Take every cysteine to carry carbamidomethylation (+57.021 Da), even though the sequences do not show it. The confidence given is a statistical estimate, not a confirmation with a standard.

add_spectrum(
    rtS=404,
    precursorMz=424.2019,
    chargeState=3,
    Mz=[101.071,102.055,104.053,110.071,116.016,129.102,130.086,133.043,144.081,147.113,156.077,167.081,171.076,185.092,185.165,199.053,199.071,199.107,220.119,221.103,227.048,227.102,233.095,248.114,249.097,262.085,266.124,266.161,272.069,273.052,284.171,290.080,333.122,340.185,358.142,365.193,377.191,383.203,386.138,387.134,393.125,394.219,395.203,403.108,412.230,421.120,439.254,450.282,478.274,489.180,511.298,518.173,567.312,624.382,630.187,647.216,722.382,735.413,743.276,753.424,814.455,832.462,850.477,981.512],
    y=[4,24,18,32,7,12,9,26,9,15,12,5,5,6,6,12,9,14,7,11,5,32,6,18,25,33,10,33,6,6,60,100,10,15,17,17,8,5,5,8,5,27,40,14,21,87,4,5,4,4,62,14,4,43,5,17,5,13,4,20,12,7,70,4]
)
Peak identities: [(147.11, "y1"), (284.17, "y2"), (412.23, "y3"), (511.30, "y4"), (624.38, "y5"), (753.42, "y6"), (850.48, "y7"), (981.51, "y8"), (290.08, "b2"), (421.12, "b3"), (518.17, "b4"), (647.22, "b5"), (129.10, "y1-H2O"), (130.09, "y1-NH3"), (266.16, "y2-H2O"), (394.22, "y3-H2O"), (395.20, "y3-NH3"), (735.41, "y6-H2O"), (832.46, "y7-H2O"), (272.07, "b2-H2O"), (403.11, "b3-H2O"), (133.04, "a1"), (262.09, "a2"), (393.13, "a3"), (199.11, "internal-PE-CO"), (227.10, "internal-PE"), (266.12, "internal-QH"), (340.19, "internal-PEL"), (358.14, "internal-EMP"), (365.19, "internal-VQH"), (439.25, "internal-PELV"), (478.27, "internal-LVQH"), (567.31, "internal-PELVQ"), (101.07, "Imm-Q"), (102.06, "Imm-E"), (104.05, "Imm-M"), (110.07, "Imm-H")]
Best hit: CEMPELVQHK [99%]
Calculated monoisotopic mass: 1269.5846 Da; Bonds covered: 8 of 9

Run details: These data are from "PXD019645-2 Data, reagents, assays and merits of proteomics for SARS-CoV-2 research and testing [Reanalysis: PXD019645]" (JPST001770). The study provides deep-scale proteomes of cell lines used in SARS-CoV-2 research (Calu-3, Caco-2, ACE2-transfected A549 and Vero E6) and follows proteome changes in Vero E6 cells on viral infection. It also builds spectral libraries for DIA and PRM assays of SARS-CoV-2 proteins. Digest: trypsin. The spectra were recorded on Orbitrap Fusion Lumos.